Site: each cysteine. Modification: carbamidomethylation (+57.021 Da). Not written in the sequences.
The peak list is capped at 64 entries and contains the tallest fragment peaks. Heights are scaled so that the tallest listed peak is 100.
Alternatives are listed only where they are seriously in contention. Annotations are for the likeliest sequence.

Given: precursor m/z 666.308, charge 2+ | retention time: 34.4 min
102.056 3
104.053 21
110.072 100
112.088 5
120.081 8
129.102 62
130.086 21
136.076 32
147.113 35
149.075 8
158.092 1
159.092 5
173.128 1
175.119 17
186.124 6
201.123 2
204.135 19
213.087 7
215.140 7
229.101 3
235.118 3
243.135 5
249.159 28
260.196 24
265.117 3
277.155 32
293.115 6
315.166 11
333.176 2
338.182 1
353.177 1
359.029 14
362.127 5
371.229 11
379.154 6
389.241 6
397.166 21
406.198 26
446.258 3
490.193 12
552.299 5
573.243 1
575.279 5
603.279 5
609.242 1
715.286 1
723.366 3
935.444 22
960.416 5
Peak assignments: y1 +K = 147.113, y2 +G = 204.135, y3 +E = 333.176, y4 +L = 446.258, y6 +YN = 723.366, y8 +PD = 935.444, b3 +MQH = 397.166, b5 +PD = 609.242, y1-H2O = 129.102, y1-NH3 = 130.086, y2-H2O = 186.124, y3-H2O = 315.166, y6-H2O++ = 353.177, b3-H2O = 379.154, internal PD = 213.087, internal LE-CO = 215.140, internal HP = 235.118, internal LE = 243.135, internal PDYN = 490.193, internal PDYNL = 603.279, E immonium = 102.056, M immonium = 104.053, H immonium = 110.072, Y immonium = 136.076
What it could be: {"MQHPDYNLEGK": 0.99}
Modifications: none
Chemical formula: C57H86N16O19S
Cleavages seen: 6 of 10
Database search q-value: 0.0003

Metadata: The sample was taken from Arabidopsis thaliana. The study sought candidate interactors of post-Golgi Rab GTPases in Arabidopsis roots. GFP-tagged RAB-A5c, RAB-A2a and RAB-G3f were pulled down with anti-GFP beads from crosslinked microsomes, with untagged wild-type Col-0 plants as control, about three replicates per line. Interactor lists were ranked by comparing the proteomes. Conditions of this sample: strain: Col-0; material: roots; treatment: naphthyl acetic acid; dose: 5 µM; time: 3 days after treatment (17 days growth); medium: 0.3x Murashige and Skoog, 1% sucrose, liquid; extract: anti-GFP co-immunoprecipitation of crosslinked microsomes. The proteins underwent trypsin digestion. Recorded on Q Exactive.